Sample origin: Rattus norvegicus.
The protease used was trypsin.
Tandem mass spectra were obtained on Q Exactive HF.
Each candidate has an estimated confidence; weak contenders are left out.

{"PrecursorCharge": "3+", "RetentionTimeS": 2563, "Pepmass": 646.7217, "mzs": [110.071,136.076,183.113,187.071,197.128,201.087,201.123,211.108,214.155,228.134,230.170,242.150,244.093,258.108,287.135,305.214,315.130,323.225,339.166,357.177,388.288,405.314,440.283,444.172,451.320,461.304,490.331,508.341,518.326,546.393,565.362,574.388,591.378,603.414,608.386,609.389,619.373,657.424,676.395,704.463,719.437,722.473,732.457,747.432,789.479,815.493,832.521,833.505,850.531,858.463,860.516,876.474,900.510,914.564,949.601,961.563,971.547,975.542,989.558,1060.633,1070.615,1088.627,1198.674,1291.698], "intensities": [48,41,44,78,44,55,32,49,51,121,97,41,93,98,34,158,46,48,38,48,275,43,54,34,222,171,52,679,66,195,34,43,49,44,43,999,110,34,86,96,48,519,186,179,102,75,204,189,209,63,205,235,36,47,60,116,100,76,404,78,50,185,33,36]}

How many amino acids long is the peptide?
The peptide is 12 residues long.

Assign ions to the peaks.
451.320 -> y1; 508.341 -> y2; 609.389 -> y3; 722.473 -> y4; 850.531 -> y5; 258.108 -> b2; 357.177 -> b3; 1088.627 -> b7; 490.331 -> y2-H2O; 591.378 -> y3-H2O; 704.463 -> y4-H2O; 832.521 -> y5-H2O; 833.505 -> y5-NH3; 961.563 -> y6-H2O; 339.166 -> b3-H2O; 1070.615 -> b7-H2O; 1198.674 -> b8-H2O; 1060.633 -> a7; 214.155 -> int. QL-CO; 242.150 -> int. QL; 603.414 -> int. AVK[TMTpro]; 732.457 -> int. AVK[TMTpro]E; 789.479 -> int. VK[TMTpro]EQ; 305.214 -> tag ion

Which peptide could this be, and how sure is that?
QEVAVK[TMTpro]EQLTGK[TMTpro]
Assignment confidence: 98%
Alternatives: n/a

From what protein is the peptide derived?
Kinesin family member 13B (Kif13b, A0ABK0LK29), residues 1434 to 1445.